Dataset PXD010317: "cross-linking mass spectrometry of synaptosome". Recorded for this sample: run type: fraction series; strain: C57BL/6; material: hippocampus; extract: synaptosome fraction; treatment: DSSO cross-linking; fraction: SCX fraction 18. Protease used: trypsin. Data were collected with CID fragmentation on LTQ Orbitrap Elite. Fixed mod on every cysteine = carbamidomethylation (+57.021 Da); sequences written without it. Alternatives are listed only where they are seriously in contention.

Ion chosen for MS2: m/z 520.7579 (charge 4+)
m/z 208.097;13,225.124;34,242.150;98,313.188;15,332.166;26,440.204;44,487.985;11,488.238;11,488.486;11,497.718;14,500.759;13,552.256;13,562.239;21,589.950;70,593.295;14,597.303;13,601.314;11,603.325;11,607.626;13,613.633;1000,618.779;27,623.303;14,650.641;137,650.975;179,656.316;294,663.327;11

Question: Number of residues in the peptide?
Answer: It contains 17 residues.

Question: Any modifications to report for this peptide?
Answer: Modifications to report: none.

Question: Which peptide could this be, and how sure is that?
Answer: IQALRFDIEDSEAECRK, probability 99%

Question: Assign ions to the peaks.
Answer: 613.633: y15^3, 656.316: y16^3, 242.150: b2, 589.950: y14^3, 440.204: y7^2, 225.124: b2-NH3, 618.779: y10^2, 332.166: y5^2, 562.239: y9^2, 313.188: b3, 497.718: y8^2, 552.256: y13^3, 663.327: y5, 601.314: b10^2

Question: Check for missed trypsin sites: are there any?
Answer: The missed-cleavage count is 2, with no cut after R5 and R16.

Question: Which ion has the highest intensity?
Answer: Assignment for m/z 613.633: y15^3, i.e. the last 15 residues (ALRFDIEDSEAECRK), charge 3+.

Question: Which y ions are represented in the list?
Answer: y5, y7, y8, y9, y10, y13, y14, y15 and y16.

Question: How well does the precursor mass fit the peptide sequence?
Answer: A theoretical m/z of 520.7587 puts the error at -1.4 ppm.